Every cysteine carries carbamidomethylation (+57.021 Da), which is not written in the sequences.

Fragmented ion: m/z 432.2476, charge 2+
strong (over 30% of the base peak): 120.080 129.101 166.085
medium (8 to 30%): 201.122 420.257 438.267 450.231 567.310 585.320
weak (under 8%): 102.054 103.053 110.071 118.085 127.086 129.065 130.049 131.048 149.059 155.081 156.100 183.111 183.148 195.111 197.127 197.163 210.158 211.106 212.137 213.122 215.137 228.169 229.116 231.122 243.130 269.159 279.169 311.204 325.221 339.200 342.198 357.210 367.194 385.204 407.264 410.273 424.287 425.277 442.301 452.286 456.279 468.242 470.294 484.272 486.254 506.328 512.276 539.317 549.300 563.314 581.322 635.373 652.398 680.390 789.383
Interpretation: DLKELVF (tentative) / DLKEVLF (doubtful)
Assigned peaks for the leading candidate: 166.085 -> y1 | 635.373 -> y5 | 229.116 -> b2 | 357.210 -> b3 | 486.254 -> b4 | 211.106 -> b2-H2O | 339.200 -> b3-H2O | 468.242 -> b4-H2O | 581.322 -> b5-H2O | 680.390 -> b6-H2O | 201.122 -> a2 | 215.137 -> internal EL-CO | 243.130 -> internal EL | 342.198 -> internal ELV | 470.294 -> internal KELV | 102.054 -> immonium E | 120.080 -> immonium F

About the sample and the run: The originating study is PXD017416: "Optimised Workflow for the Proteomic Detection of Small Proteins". Organism of origin: Bacillus subtilis subsp. subtilis str. 168. It compares small protein enrichment on small-pore solid phase material, alternative proteases to trypsin (Lys-C, Arg-C, chymotrypsin) and a proteogenomic search database, and applies the protocol to cells grown under 14 conditions. The sample: strain: 168 trp+; material: cells (intracellular proteins); extract: Lys-C digest; method: Q Exactive, HCD. The digesting enzyme was trypsin. Fragmentation = HCD.